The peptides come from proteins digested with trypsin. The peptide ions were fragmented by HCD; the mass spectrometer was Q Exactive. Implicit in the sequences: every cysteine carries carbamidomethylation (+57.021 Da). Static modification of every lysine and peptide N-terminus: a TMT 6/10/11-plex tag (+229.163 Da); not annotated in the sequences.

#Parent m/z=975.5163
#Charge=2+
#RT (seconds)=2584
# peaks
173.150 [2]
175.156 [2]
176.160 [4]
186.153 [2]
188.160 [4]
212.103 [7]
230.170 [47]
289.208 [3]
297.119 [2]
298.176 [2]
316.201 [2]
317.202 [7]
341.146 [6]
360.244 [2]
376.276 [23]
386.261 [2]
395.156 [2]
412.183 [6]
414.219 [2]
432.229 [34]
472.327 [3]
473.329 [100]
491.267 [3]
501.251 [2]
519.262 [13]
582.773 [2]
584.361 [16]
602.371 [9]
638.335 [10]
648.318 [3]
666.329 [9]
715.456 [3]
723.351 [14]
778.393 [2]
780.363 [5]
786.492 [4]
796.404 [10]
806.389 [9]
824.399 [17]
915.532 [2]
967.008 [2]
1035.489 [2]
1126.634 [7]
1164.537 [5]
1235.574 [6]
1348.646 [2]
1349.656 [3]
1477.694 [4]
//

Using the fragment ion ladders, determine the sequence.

Precursor m/z 975.5163 at 2+ works out to 1949.018 Da neutral mass.

Take water plus a proton (19.018) as the start and read the y series from the C-terminus:
y1 376.276: +357.258 = K(+229.16)
y2 473.329: +97.053 = P
y3 602.371: +129.042 = E
y4 715.456: +113.085 = L/I
y5 786.492: +71.036 = A
y6 915.532: +129.040 = E
y8 1126.634: +211.102 = a gap that could be N + P
Remainder from the last y ion to MH+: 823.39 = a stretch of undetermined residues

b series, reading in from the N-terminus, initial value a proton (1.007):
b1 317.202: +316.195 = S with the terminal +229.16
b2 432.229: +115.027 = D
b3 519.262: +87.033 = S
b4 666.329: +147.067 = F
b5 723.351: +57.022 = G
b6 824.399: +101.048 = T
b8 1035.489: +211.090 = a gap that could be N + P
b9 1164.537: +129.048 = E
b10 1235.574: +71.037 = A
b12 1477.694: +242.120 = a gap that could be E + L/I, or N + Q
Taking water and the last b ion from MH+ leaves 454.32 = a gap that could be K(+229.16) + P

Combined: SDSFGT(211.090 Da)EALEPK. These steps give only the mass of each gap. L is written for L/I.

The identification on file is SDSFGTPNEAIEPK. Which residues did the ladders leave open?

211.090 Da is PN, whose residues add up to 211.096.
Total: 1949.015 Da calculated, 1949.018 Da from the precursor.

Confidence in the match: 99%
Peak assignments: y1 376.276 | y2 473.329 | y3 602.371 | y4 715.456 | y5 786.492 | y6 915.532 | y8 1126.634 | b1 317.202 | b2 432.229 | b3 519.262 | b4 666.329 | b5 723.351 | b6 824.399 | b8 1035.489 | b9 1164.537 | b10 1235.574 | b12 1477.694 | y3-18 584.361 | b2-18 414.219 | b3-18 501.251 | b4-18 648.318 | b6-18 806.389 | a1 289.208 | a3 491.267 | a4 638.335 | a6 796.404 | prec-17^2 967.008 | int(PN) 212.103 | int(PNE) 341.146 | int(PNEA) 412.183 | intact tag 230.170